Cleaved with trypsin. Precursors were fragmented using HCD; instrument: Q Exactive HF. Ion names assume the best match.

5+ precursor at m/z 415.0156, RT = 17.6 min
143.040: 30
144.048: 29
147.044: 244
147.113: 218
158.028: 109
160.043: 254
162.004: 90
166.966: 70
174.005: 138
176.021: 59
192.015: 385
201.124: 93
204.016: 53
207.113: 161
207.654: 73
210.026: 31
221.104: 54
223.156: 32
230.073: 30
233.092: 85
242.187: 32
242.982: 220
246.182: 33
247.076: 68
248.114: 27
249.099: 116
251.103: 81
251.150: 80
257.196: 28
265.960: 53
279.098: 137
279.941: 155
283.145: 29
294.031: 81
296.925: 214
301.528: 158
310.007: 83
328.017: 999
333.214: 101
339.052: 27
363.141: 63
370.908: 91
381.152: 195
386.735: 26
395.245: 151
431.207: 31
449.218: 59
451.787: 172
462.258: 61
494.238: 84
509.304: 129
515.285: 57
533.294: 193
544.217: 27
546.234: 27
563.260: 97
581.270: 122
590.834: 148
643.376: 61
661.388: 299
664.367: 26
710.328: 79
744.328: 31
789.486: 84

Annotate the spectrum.
y1 +K	147.11
y2 +V	246.18
y3 +S	333.21
y4 +E	462.26
y5 +A	533.29
y6 +K	661.39
y7 +K	789.49
y7++	395.25
y8++ +L	451.79
y8+++	301.53
y9++ +D	509.30
y10++ +Y	590.83
y11++ +F	664.37
b2 +YD	279.10
b4 +QH	544.22
b6 +LS	744.33
y5-H2O	515.29
y6-H2O	643.38
y7-NH3++	386.74
a2	251.10
int DQH	381.15
int DQHL	494.24

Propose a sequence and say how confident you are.
YDQHLSFYDLKKAESVK (99%)

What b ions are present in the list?
b2, b4 and b6.

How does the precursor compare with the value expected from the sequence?
Against the calculated m/z of 415.0157, the error is -0.3 ppm.